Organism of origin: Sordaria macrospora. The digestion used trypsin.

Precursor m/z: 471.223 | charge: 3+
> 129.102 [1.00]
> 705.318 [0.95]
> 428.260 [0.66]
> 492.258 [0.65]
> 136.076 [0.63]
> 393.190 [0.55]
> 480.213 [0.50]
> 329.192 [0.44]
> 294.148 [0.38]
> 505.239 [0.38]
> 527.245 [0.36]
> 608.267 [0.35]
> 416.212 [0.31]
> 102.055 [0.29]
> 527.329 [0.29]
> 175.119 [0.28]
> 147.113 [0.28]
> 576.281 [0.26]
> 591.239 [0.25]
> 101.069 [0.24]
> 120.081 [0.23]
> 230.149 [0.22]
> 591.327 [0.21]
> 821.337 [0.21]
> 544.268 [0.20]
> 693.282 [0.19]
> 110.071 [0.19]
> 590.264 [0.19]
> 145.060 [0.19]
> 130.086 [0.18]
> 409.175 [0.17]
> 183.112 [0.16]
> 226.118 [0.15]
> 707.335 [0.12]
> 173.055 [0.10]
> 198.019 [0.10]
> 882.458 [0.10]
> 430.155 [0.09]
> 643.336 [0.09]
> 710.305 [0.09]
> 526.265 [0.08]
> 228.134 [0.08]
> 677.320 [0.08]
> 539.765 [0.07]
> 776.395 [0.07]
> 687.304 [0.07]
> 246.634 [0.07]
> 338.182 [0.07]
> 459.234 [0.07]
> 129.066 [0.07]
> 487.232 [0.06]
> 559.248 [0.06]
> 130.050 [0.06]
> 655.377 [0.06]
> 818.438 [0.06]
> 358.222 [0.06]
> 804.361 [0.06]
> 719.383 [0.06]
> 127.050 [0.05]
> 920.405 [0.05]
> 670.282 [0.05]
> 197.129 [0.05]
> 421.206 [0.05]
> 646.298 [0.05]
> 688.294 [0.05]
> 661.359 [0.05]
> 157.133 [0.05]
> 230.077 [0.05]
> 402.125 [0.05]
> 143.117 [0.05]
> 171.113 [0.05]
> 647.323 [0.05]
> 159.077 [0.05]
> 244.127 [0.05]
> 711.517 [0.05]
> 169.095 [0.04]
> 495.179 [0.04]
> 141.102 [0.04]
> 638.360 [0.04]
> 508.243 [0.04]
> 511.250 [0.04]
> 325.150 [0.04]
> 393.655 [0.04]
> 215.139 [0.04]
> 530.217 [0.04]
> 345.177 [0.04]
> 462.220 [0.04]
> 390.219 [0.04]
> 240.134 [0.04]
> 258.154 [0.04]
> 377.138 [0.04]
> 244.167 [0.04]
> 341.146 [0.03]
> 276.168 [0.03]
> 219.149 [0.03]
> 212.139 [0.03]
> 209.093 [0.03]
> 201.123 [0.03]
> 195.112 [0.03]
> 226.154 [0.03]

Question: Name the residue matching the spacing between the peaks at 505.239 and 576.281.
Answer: That is a gap of 71.042, so it matches alanine (A) (residue mass 71.037).

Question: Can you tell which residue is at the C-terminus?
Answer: Lysine [K].

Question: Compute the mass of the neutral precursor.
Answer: Taking the proton mass 1.00728 off the m/z and then multiplying by 3 gives 1410.647 Da.

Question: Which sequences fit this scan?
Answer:
  KFNDAEVQADM[+15.9949]K - probable, 90%

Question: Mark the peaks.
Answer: {"y1-H2O": 129.102, "b6": 705.318, "y4": 480.213, "y2": 294.148, "b4": 505.239, "y5": 608.267, "y4-CH4SO": 416.212, "immonium E": 102.055, "y1": 147.113, "b5": 576.281, "y5-NH3": 591.239, "immonium Q": 101.069, "immonium F": 120.081, "y2-CH4SO": 230.149, "y5-CH4SO": 544.268, "y5-H2O": 590.264, "y1-NH3": 130.086, "y3": 409.175, "y6": 707.335, "internal NDAE": 430.155, "a6": 677.320, "b6-H2O": 687.304, "b4-H2O": 487.232, "b5-NH3": 559.248, "b6-NH3": 688.294, "y3-CH4SO": 345.177, "b3": 390.219, "b2": 276.168}
Further peaks fit a co-eluting peptide: DGNDKYQVVAM[+15.9949]R, 3+, precursor 471.23. Ions: b2 173.055, y1 175.119, y3 393.190, b4 402.125, y4 492.258, b5 530.217, y5 591.327, b6 693.282, y6 719.383, b7 821.337, b8 920.405